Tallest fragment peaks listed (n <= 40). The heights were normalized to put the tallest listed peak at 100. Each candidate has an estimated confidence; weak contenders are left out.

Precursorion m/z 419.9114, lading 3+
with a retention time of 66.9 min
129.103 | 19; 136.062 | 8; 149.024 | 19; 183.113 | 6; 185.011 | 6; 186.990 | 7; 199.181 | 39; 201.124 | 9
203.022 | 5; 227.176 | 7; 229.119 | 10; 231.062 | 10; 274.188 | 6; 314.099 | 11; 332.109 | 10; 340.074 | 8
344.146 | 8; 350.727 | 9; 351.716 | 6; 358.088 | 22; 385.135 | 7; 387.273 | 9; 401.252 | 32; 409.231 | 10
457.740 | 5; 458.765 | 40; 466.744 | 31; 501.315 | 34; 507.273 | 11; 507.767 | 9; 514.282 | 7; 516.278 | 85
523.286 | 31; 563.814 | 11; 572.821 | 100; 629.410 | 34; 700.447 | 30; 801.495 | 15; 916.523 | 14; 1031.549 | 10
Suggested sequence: ILDDTAKNLRV
Assignment confidence: very high
Elemental formula: C54H96N16O18
Theoretical neutral mass: 1256.7089 Da
Mass error: +2.8 ppm
Backbone bonds with an ion: 9 of 10
Source protein: Transport and Golgi organization protein 1 homolog (MIA3, Q5JRA6)
Organism: Homo sapiens
Stretches of unproven order: R10-V11
Identified fragments:
572.821: y10^2
516.278: y9^2
458.765: y8^2
199.181: a2
629.410: y5
501.315: y4
401.252: y7^2
700.447: y6
801.495: y7
916.523: y8
507.273: y9-18^2
314.099: internal DDT-18
563.814: y10-18^2
229.119: internal LD
1031.549: y9
332.109: internal DDT
231.062: internal DD
201.124: internal LD-28
350.727: y6^2
507.767: y9-17^2
387.273: y3
344.146: internal LDD
227.176: b2
274.188: y2

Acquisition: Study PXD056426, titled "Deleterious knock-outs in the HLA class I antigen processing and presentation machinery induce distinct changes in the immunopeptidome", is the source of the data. Organism of origin: Homo sapiens. Recorded for this sample: strain: HAP1; material: cultured cells; extract: HLA class I immunopeptides (W6/32 immunoprecipitation). The samples were not digested with a protease. Acquisition details: instrument Q Exactive HF, fragmentation HCD.